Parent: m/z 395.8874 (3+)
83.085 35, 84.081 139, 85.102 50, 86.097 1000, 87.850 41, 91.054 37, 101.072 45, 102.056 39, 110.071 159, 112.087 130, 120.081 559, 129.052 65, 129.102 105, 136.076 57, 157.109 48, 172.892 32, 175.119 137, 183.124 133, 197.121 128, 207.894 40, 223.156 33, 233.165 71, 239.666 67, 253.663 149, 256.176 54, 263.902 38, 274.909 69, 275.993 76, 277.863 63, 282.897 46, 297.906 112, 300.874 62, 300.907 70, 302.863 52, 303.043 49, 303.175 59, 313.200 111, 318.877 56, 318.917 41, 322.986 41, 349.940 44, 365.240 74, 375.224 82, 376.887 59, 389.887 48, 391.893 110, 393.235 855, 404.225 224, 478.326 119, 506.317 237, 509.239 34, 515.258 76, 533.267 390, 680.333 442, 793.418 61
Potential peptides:
* RVHLFETQR (0.99)
PTMs: none | Formula: C52H84N18O14 | Calculated monoisotopic mass: 1184.6414 Da | Explained intensity: 71% | Source protein: Roquin-2 (RC3H2, Q9HBD1) | Location: 877-885 | Neutral mass: 1184.640 Da | Order not fixed by the main ion series: R1-V2
What each peak is:
* 86.10 = imm L/I
* 101.07 = imm Q
* 102.06 = imm E
* 110.07 = imm H
* 112.09 = imm R-NH3
* 120.08 = b2-NH3++
* 157.11 = y1-H2O
* 175.12 = y1
* 197.12 = b3++
* 253.66 = b4++
* 256.18 = b2
* 303.18 = y2
* 365.24 = a3
* 375.22 = b3-H2O
* 389.89 = parent-H2O+++
* 393.24 = b3
* 404.23 = y3
* 478.33 = a4
* 506.32 = b4
* 515.26 = y4-H2O
* 533.27 = y4
* 680.33 = y5
* 793.42 = y6

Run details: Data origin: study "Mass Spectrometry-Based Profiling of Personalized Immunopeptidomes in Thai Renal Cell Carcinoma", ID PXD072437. This one is from Homo sapiens. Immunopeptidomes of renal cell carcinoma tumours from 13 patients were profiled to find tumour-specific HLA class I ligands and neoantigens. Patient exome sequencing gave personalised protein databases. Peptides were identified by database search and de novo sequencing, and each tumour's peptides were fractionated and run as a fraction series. Sample details: material: kidney tumour tissue; clinical group: renal cell carcinoma; extract: HLA class I immunopeptides (W6/32 immunoprecipitation); fraction: 1. No protease was added before measurement. These spectra were measured on Q Exactive HF.